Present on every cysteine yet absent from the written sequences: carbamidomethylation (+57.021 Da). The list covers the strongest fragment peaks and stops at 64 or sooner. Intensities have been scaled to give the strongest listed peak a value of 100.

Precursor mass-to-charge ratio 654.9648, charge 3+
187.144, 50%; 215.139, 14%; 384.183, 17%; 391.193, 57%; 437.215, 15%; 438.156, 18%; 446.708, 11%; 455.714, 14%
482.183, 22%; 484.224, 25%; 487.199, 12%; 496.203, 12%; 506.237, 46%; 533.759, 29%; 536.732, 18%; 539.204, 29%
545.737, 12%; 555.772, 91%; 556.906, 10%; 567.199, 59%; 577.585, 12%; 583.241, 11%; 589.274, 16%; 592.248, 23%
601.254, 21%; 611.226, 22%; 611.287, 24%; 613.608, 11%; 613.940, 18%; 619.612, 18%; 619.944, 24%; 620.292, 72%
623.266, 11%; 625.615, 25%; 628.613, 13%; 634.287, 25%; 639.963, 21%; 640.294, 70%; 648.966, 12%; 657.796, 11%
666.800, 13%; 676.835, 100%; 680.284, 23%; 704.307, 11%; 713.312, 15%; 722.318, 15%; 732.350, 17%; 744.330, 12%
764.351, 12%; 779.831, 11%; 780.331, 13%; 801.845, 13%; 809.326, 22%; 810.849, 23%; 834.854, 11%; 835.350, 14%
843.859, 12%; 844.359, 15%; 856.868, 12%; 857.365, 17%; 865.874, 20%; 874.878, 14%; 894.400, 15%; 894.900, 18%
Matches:
1. TLQDELEVTEGMRFDR + an aluminium ion in place of three protons (+23.958 Da) (site open), probability 90%
From protein: Mitochondrial heat shock protein 60-like protein (CTHT_0006080, G0RYB3)
Fragment ions: 187.144 a2 | 215.139 b2 | 391.193 y6++ | 437.215 y3 | 446.708 y7-H2O++ | 455.714 y7++ | 482.183 b4 | 506.237 y8++ | 555.772 y9++ | 611.226 b5 | 611.287 y10-H2O++ | 620.292 y10++ | 648.966 precursor-H2O+++ | 676.835 y11++ | 732.350 y12-H2O++ | 764.351 y6-NH3 | 801.845 y13-H2O++ | 810.849 y13++ | 865.874 y14-H2O++ | 874.878 y14++

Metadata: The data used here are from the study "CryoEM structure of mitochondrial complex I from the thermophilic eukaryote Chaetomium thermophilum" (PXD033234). Source species: Thermochaetoides thermophila. Sample conditions: material: purified mitochondrial complex I. The protease used was trypsin. The peptide ions were fragmented by HCD; the mass spectrometer was Orbitrap Fusion Lumos.